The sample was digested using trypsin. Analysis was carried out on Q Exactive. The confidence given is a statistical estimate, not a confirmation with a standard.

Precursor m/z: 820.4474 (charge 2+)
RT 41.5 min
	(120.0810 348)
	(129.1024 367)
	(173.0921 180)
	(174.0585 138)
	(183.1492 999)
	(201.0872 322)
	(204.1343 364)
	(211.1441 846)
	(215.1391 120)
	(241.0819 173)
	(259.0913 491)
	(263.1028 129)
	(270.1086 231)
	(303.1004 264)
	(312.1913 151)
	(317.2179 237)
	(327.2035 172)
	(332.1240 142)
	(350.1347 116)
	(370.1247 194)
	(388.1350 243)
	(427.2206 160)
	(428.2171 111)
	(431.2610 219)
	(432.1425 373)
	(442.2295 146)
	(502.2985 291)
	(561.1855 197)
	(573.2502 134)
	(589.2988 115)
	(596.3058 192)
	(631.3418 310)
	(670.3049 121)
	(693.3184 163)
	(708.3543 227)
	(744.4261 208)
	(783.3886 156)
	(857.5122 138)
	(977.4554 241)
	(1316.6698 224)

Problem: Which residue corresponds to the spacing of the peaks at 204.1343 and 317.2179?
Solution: The gap is 113.0836, which matches leucine or isoleucine (L/I), residue mass 113.0841.

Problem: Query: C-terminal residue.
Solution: Lysine [K].

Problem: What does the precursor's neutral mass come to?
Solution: 1638.880 Da, from (m/z − 1.00728) × 2.

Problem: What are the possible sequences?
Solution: LPITDNELIEANLGK [near certain, 99%]

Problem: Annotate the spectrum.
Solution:
m/z 204.1343: y2
m/z 317.2179: y3
m/z 431.2610: y4
m/z 502.2985: y5
m/z 631.3418: y6
m/z 744.4261: y7
m/z 857.5122: y8
m/z 1316.6698: y12
m/z 211.1441: b2
m/z 783.3886: b7
m/z 129.1024: y1-H2O
m/z 183.1492: a2
m/z 173.0921: int(EA-CO)
m/z 201.0872: int(EA)
m/z 215.1391: int(IT)
m/z 312.1913: int(PIT)
m/z 427.2206: int(PITD)
m/z 428.2171: int(IEAN)
m/z 670.3049: int(PITDNE)

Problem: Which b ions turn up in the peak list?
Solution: b2 and b7.

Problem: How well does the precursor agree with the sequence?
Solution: The calculated m/z is 820.4487, so the error is -1.6 ppm.

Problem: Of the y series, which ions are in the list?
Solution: y2, y3, y4, y5, y6, y7, y8 and y12.

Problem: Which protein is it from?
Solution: 60S ribosomal protein (AA0117_g6745, A0A177D905, Alternaria alternata), residues 167 to 181.